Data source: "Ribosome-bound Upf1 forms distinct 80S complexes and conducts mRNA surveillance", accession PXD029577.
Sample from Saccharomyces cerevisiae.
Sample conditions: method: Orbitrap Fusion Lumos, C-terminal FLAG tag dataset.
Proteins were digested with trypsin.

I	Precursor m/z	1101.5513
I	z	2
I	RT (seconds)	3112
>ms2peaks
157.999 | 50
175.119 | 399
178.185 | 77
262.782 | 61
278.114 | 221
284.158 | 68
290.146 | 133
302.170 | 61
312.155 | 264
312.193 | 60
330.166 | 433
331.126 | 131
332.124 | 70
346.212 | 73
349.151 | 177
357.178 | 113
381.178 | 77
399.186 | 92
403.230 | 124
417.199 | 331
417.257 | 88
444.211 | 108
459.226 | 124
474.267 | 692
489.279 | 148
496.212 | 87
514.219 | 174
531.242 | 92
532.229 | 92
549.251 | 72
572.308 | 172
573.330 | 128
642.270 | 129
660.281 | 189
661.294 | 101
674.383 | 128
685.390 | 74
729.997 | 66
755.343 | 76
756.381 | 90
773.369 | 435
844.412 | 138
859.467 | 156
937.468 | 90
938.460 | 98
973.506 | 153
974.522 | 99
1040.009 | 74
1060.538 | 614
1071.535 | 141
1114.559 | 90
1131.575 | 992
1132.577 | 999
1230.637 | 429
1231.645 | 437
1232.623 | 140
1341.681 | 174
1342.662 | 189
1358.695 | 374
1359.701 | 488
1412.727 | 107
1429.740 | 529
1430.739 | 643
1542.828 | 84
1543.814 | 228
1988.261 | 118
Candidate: [+42.0106]-SSLSDQLAQVASNNATVALDR (confidence 99%)
Mods: acetylation on the N-terminus
Calculated monoisotopic mass: 2201.0924 Da
Error: -2.0 ppm
Bond coverage: 17 of 20
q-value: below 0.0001
Observed mass: 2201.088 Da
Order taken from the database: S1-L3, N14-A15
Ion assignments: 175.119 = y1, 290.146 = y2, 302.170 = a3, 312.155 = b3-H2O, 330.166 = b3, 331.126 = int. SDQ, 357.178 = int. DQL, 399.186 = b4-H2O, 403.230 = y3, 417.199 = b4, 444.211 = int. LSDQ, 474.267 = y4, 514.219 = b5-H2O, 532.229 = b5, 573.330 = y5, 642.270 = b6-H2O, 660.281 = b6, 674.383 = y6, 773.369 = b7, 844.412 = b8, 859.467 = y8, 973.506 = y9, 1060.538 = y10, 1071.535 = b10, 1114.559 = y11-NH3, 1131.575 = y11, 1132.577 = y11+i, 1230.637 = y12, 1231.645 = y12+i, 1341.681 = y13-NH3, 1358.695 = y13, 1359.701 = y13+i, 1412.727 = y14-NH3, 1429.740 = y14, 1430.739 = y14+i, 1542.828 = y15